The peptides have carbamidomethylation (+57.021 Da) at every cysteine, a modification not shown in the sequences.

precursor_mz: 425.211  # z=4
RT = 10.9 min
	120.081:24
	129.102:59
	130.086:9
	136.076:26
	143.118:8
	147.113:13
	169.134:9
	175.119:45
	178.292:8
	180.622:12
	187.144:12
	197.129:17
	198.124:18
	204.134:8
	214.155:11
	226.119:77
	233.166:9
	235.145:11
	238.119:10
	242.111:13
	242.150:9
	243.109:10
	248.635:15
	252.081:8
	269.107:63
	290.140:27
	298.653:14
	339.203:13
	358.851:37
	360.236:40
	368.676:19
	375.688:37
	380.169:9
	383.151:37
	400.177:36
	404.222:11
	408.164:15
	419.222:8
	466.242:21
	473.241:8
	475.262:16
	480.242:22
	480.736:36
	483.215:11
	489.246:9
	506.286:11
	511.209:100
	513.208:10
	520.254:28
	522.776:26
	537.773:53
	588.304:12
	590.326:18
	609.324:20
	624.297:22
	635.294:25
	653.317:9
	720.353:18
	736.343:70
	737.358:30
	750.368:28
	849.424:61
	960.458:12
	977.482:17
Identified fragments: y1 = 175.119, y3 = 360.236, y3²⁺ = 180.622, y4 = 475.262, y5 = 635.294, y6 = 736.343, y6²⁺ = 368.676, y7 = 849.424, y8 = 977.482, y8²⁺ = 489.246, y9²⁺ = 537.773, y9³⁺ = 358.851, b2 = 269.107, b3 = 383.151, b4 = 511.209, b5 = 624.297, y8-NH3 = 960.458, y8-H2O²⁺ = 480.242, y8-NH3²⁺ = 480.736, a4 = 483.215, int(PQ-CO) = 198.124, int(QI-CO) = 214.155, int(PQ) = 226.119, int(QI) = 242.150, int(NQ) = 243.109, int(QIP) = 339.203, int(HNQ) = 380.169
Peptide matches:
* MHNQIPQITCDGKR [high]
Modifications: only the fixed ones
Chemical formula: C69H116N24O22S2
Monoisotopic mass: 1696.8137 Da
Neutral mass: 1696.815 Da
Order taken from the database: M1-H2, G12-K13

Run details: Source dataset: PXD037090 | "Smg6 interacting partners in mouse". The sample was taken from Mus musculus. Sample details: material: chromatoid body from testis; genotype: control (Smg6 floxed, Ngn3-Cre negative); extract: DDX4 immunoprecipitation (chromatoid body isolation). The peptides result from digestion with trypsin. Instrument = LTQ Orbitrap Elite; fragmentation = HCD.